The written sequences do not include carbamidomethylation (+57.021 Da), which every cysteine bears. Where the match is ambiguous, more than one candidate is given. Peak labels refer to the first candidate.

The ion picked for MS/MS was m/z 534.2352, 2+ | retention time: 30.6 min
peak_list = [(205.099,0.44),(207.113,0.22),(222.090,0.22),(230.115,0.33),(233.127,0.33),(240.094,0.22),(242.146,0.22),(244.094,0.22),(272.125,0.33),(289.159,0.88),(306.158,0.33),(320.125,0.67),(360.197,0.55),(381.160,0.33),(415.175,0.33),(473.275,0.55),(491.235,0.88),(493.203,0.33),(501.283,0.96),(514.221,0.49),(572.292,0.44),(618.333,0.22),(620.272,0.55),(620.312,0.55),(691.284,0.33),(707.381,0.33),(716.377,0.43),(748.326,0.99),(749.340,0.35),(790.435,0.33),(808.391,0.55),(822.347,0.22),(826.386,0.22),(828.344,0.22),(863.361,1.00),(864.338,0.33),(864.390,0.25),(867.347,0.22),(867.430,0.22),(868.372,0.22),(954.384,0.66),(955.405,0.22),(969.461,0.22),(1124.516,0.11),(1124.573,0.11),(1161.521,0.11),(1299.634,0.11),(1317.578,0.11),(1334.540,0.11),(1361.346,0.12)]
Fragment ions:
289.159,y2
360.197,y3
491.235,y4
620.272,y5
748.326,y6
863.361,y7
205.099,b2
320.125,b3
Proposed peptides:
  GFDQEMANR: 0.99
Molecular formula: C43H66N14O16S; Matched intensity: 32%; Bond coverage: 6 of 8; Precursor neutral mass: 1066.456 Da; Residues whose order the peaks leave open: G1-F2, N8-R9

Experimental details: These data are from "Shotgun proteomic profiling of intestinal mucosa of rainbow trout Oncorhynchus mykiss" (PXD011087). Material from Oncorhynchus mykiss was analysed. Sample conditions: material: posterior intestinal mucosa; treatment: mock exposure (sterile tryptic soya broth); time: 3 days post exposure; extract: FASP tryptic digest. The digest was prepared with trypsin. The peptides were measured on TripleTOF 5600.